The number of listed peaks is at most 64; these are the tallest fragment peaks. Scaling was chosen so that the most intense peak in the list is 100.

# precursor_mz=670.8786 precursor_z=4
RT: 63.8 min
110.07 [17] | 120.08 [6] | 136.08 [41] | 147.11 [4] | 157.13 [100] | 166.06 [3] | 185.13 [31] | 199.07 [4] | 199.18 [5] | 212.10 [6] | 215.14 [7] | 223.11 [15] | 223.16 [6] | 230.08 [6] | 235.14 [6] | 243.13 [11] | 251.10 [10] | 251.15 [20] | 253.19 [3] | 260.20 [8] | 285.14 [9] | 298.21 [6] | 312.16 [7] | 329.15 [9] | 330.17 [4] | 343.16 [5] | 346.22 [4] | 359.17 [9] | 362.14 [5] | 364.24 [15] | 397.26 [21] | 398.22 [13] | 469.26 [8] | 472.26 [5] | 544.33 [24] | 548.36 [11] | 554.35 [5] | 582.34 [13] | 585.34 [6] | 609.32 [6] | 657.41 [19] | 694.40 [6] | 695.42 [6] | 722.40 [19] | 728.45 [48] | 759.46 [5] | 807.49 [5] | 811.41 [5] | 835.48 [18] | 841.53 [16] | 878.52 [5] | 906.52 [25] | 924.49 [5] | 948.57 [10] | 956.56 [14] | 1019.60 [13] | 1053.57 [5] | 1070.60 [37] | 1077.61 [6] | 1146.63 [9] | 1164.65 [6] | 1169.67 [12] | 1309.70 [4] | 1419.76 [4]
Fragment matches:
ion	m/z
a2	157.13
y6	728.45
Y immonium	136.08
y9	1070.60
b2	185.13
b8	906.52
y4	544.33
y3	397.26
IH internal	251.15
y5	657.41
H immonium	110.07
y7	841.53
IIH internal	364.24
SY-CO internal	223.11
y8	956.56
LFH internal	398.22
b9	1019.60
y10	1169.67
LE internal	243.13
b5	548.36
SY internal	251.10
FH internal	285.14
VND internal	329.15
PNF internal	359.17
ALFH internal	469.26
y2	260.20
LES-H2O internal	312.16
LE-CO internal	215.14
IH-CO internal	223.16
b3	298.21
PN internal	212.10
F immonium	120.08
ND internal	230.08
y10 2+	585.34
y9-NH3	1053.57
PNFI internal	472.26
a8	878.52
NDI internal	343.16
b7	759.46
y1	147.11
y12	1419.76
LES internal	330.17
Call: AIIIHPNFILESYVNDIALFHLK
Reliability: 99%
Mods: none; Elemental formula: C129H198N30O32; Theoretical neutral mass: 2679.4788 Da; Error: +2.4 ppm; Order taken from the database: A1-I2, I4-H5, P6-N7, L10-E11, S12-Y13

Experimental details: Organism of origin: Homo sapiens. The proteins underwent trypsin digestion. MS2 fragmentation method: HCD.